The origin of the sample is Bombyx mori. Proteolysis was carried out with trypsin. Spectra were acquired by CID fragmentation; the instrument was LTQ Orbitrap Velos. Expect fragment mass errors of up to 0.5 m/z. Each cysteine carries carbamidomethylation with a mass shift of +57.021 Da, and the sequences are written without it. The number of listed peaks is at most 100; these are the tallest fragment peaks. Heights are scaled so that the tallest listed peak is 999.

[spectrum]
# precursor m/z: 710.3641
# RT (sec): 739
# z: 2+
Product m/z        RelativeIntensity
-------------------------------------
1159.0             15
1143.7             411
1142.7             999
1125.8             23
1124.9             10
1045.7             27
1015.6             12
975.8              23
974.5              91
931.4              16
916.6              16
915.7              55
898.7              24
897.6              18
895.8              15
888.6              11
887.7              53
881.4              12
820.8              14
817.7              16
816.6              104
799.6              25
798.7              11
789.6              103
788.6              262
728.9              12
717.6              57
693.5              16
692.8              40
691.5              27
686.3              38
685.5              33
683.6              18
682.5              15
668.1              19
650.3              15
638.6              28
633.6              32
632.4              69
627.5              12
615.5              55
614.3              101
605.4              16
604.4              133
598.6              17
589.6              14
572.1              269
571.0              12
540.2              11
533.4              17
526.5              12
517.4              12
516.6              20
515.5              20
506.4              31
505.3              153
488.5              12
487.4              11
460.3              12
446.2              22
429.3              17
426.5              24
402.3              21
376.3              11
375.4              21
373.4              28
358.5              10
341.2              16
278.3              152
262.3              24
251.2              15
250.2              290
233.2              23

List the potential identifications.
NYPASVAIVNEDK (very strong, 99%)

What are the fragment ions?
{"250.2": "a2", "262.3": "y2", "278.3": "b2", "373.4": "y3-H2O", "375.4": "b3", "446.2": "b4", "505.3": "y4", "506.4": "y4+i", "515.5": "b5-H2O", "572.1": "y11²⁺", "604.4": "y5", "605.4": "y5+i", "614.3": "b6-H2O", "632.4": "b6", "685.5": "b7-H2O", "717.6": "y6", "788.6": "y7", "789.6": "y7+i", "799.6": "b8-NH3", "816.6": "b8", "817.7": "b8+i", "898.7": "b9-NH3", "915.7": "b9", "916.6": "b9+i", "974.5": "y9", "1045.7": "y10", "1125.8": "y11-NH3", "1142.7": "y11", "1143.7": "y11+i"}